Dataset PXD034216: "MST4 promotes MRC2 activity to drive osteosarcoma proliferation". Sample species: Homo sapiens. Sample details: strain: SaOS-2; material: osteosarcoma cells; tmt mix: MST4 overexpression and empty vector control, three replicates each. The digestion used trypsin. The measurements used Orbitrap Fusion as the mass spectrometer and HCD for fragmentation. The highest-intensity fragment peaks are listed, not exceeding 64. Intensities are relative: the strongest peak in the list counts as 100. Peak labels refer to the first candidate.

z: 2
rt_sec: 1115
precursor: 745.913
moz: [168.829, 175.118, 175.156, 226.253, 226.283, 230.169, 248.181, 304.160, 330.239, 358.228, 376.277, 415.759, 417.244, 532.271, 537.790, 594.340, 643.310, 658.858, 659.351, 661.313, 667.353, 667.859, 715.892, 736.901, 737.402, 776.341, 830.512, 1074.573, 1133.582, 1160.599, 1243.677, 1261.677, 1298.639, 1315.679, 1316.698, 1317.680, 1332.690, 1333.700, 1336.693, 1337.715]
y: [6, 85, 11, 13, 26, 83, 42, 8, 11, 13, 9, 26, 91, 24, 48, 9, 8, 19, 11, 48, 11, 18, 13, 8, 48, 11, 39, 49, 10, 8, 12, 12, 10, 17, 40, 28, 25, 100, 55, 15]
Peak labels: y1 +R = 175.12; y2 +E = 304.16; y3 +L = 417.24; y4 +D = 532.27; y5 +E = 661.31; y6 +D = 776.34; y7 +K[TMT6plex] = 1133.58; b1 +[TMT6plex]-Q = 358.23; b3 +K[TMT6plex]D = 830.51; b5 +ED = 1074.57; b5^2 = 537.79; b6^2 +L = 594.34; b7 +E = 1316.70; b7^2 = 658.86; y5-H2O = 643.31; parent-H2O^2 = 736.90; parent-NH3^2 = 737.40; whole tag = 230.17
Peptide call: [TMT6plex]-QK[TMT6plex]DEDLER
Estimated confidence: confident, 99%
Alternative assignments: none
Modifications: a TMT 6/10/11-plex tag on the N-terminus and a TMT 6/10/11-plex tag on K2 | Chemical formula: C57[13C]8H109N15[15N]2O22 | Explained intensity: 57% | Cleavages seen: 7 of 7 | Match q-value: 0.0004 | Source protein: Golgin subfamily B member 1 (GOLGB1, Q14789) | Position in protein: 2118-2125 | Stretches of unproven order: none